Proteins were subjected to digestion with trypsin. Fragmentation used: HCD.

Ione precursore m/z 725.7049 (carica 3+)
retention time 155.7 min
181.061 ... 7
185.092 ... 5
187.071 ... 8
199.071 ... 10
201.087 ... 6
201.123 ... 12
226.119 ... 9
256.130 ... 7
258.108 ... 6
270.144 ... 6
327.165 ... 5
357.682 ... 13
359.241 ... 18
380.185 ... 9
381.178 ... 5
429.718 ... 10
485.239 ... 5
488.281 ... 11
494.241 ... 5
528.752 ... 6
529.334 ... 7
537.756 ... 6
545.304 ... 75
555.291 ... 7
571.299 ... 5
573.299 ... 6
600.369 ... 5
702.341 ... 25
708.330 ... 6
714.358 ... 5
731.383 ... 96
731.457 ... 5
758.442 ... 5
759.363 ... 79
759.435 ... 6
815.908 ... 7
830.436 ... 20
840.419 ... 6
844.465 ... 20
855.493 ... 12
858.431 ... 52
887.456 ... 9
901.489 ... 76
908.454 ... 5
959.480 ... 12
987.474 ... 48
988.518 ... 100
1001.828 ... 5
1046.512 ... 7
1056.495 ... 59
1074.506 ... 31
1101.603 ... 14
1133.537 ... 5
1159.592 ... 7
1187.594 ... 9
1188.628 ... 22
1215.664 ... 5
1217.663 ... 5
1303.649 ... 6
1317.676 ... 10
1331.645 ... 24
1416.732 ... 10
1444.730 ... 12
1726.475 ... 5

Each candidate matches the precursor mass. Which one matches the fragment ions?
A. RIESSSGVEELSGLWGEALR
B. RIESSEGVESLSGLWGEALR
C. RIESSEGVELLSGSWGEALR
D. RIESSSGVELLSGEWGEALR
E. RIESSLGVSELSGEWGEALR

Choice B (RIESSEGVESLSGLWGEALR). Matched b and y fragment ions: 15 for A, 24 for B, 17 for C, 7 for D and 7 for E.

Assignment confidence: secure
Explained peaks:
359.24 → y3
488.28 → y4
545.30 → y5
731.38 → y6
844.47 → y7
901.49 → y8
988.52 → y9
1101.60 → y10
1188.63 → y11
1317.68 → y12
573.30 → b5
702.34 → b6
759.36 → b7
380.19 → b7^2
858.43 → b8
429.72 → b8^2
987.47 → b9
494.24 → b9^2
1074.51 → b10
537.76 → b10^2
1187.59 → b11
1331.65 → b13
1444.73 → b14
815.91 → b15^2
714.36 → y6-NH3
357.68 → y6-NH3^2
555.29 → b5-H2O
840.42 → b8-H2O
485.24 → b9-H2O^2
1056.50 → b10-H2O
528.75 → b10-H2O^2
830.44 → a8
959.48 → a9
1046.51 → a10
1159.59 → a11
1303.65 → a13
1416.73 → a14
187.07 → int EG
201.09 → int EA
201.12 → int SL
258.11 → int GEA
Apparently also in the isolation window: M[Oxidation]AVIELVDYAEAPSAAPVVSK (3+, m/z 726.04): y5 529.33, y6 600.37, y8 758.44, y9 855.49, b8 887.46